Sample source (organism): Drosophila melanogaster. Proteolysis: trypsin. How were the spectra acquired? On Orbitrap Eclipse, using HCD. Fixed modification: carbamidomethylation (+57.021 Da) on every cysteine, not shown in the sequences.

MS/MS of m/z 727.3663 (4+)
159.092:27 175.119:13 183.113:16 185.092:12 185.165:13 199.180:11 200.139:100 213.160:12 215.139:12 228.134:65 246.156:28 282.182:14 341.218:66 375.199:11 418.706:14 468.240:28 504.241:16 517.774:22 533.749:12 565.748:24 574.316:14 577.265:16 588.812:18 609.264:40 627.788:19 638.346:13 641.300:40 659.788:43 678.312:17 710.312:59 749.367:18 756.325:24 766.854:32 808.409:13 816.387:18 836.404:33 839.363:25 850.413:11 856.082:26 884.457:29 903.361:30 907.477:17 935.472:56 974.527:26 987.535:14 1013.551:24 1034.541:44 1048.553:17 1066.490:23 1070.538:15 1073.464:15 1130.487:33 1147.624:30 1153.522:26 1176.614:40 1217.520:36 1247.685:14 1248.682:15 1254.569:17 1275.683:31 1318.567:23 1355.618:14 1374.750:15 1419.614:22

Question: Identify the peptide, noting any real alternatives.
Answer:
* NLLPSRQFGYVVLTTSGGIM[Oxidation]DHEEAR: 99%

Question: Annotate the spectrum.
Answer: 175.119 = y1 | 185.092 = PS internal | 185.165 = VL-28 internal | 200.139 = a2 | 213.160 = VL internal | 215.139 = LT internal | 228.134 = b2 | 246.156 = y2 | 341.218 = b3 | 375.199 = y3 | 504.241 = y4 | 533.749 = y10-64^2 | 565.748 = y10^2 | 577.265 = y11-64^2 | 588.812 = b10^2 | 609.264 = y11^2 | 627.788 = y12-64^2 | 638.346 = b11^2 | 641.300 = y5 | 659.788 = y12^2 | 678.312 = y13-64^2 | 710.312 = y13^2 | 756.325 = y6 | 766.854 = y14^2 | 816.387 = y15^2 | 839.363 = y7-64 | 856.082 = y23^3 | 903.361 = y7 | 1013.551 = b9 | 1066.490 = y10-64 | 1073.464 = y9 | 1130.487 = y10 | 1153.522 = y11-64 | 1176.614 = b10 | 1217.520 = y11 | 1247.685 = a11 | 1248.682 = a11 iso1 | 1254.569 = y12-64 | 1275.683 = b11 | 1318.567 = y12 | 1355.618 = y13-64 | 1374.750 = b12 | 1419.614 = y13